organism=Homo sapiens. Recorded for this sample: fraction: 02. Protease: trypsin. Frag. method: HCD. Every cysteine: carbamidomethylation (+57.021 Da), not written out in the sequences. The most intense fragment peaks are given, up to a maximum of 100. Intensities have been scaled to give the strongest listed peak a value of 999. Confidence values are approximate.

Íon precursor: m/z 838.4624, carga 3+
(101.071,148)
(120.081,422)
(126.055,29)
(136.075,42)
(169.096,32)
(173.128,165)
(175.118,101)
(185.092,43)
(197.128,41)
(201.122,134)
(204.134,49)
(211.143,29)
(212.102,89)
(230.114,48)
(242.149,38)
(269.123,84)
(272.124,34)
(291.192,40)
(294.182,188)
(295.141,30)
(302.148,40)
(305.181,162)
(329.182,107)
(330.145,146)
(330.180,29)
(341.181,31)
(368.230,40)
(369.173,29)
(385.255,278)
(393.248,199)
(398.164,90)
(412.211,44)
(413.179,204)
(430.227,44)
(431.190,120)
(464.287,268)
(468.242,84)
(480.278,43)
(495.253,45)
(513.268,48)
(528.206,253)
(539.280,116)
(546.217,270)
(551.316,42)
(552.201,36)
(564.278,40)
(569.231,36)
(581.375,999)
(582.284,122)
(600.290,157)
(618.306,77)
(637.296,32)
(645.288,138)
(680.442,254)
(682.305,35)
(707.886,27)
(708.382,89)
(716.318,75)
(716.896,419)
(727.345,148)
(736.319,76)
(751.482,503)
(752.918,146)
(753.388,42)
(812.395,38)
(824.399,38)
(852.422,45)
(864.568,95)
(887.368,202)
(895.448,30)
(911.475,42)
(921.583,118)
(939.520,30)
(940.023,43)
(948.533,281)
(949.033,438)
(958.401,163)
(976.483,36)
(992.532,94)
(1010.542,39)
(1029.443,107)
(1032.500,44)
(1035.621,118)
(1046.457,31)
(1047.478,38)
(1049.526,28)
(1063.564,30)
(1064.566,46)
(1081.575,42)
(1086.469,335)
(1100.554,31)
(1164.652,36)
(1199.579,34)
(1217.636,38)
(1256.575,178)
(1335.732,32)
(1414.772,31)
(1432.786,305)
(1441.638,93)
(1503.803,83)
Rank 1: SLQTTSPPVVAPGNENGLAVPVPLR (firm)
Chemical formula: C111H185N31O35 | Theoretical neutral mass: 2512.3649 Da | Explained intensity: 60% | Observed mass: 2512.365 Da | Order not shown by the fragments: S1-L2, T5-S6, P7-V9, G13-N14, P21-V22, P23-L24
Peak annotations: 101.071 = imm. Q, 169.096 = internal AP, 173.128 = a2, 175.118 = y1, 185.092 = internal SP, 197.128 = internal PV, 201.122 = b2, 211.143 = internal PL, 212.102 = internal QT-H2O, 230.114 = internal QT, 242.149 = internal LQ, 269.123 = internal PGN, 291.192 = y5(2+), 294.182 = internal PPV, 329.182 = b3, 368.230 = y3-NH3, 385.255 = y3, 393.248 = internal PPVV, 398.164 = internal PGNE, 412.211 = b4-H2O, 430.227 = b4, 464.287 = internal PPVVA, 513.268 = b5-H2O, 569.231 = internal PGNENG, 581.375 = y5, 600.290 = b6-H2O, 618.306 = b6, 680.442 = y6, 707.886 = y14-H2O(2+), 708.382 = y14-NH3(2+), 716.896 = y14(2+), 751.482 = y7, 864.568 = y8, 911.475 = b9, 921.583 = y9, 939.520 = y19-H2O(2+), 940.023 = y19-NH3(2+), 948.533 = y19(2+), 949.033 = y19(2+) 13C, 992.532 = b10-H2O, 1010.542 = b10, 1035.621 = y10, 1063.564 = b11-H2O, 1064.566 = b11-NH3, 1081.575 = b11, 1164.652 = y11, 1217.636 = b13-H2O, 1335.732 = y13, 1414.772 = y14-H2O, 1432.786 = y14, 1503.803 = y15